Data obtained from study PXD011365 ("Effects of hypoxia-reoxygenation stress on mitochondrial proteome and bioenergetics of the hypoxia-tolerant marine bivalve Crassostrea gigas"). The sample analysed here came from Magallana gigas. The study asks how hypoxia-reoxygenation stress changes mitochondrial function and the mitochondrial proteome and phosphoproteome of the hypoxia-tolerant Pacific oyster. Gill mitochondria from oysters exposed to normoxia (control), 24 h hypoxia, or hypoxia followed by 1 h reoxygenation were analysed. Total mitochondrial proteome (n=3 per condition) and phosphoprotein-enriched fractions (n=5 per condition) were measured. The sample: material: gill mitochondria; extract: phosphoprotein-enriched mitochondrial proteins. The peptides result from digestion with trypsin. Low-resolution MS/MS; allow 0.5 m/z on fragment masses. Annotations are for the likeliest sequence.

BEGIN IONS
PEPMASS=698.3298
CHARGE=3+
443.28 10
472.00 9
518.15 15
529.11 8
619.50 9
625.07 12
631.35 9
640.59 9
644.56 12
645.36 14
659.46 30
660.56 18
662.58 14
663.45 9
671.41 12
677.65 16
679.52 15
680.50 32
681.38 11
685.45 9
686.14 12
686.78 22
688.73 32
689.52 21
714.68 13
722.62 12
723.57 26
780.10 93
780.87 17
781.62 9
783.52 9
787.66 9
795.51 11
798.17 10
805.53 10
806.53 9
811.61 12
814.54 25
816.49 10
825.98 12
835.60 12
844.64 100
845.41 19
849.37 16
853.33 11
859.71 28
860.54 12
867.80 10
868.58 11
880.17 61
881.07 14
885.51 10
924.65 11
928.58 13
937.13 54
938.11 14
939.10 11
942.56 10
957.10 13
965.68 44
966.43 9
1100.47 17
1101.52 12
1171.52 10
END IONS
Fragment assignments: 885.51 -> y6; 659.46 -> y10++; 723.57 -> y11++; 780.10 -> y12++; 844.64 -> y13++; 880.17 -> y14++; 937.13 -> y15++; 965.68 -> y16++; 518.15 -> b5-NH3
Leading candidate: YGNAELQSVMDYYIDRR
Conf.: high
Molecular formula: C91H137N25O30S
Precursor mass error: -0.4 ppm
Share of listed intensity explained: 37%
Neutral mass: 2091.968 Da
Order not fixed by the main ion series: S8-D11, Y12-R17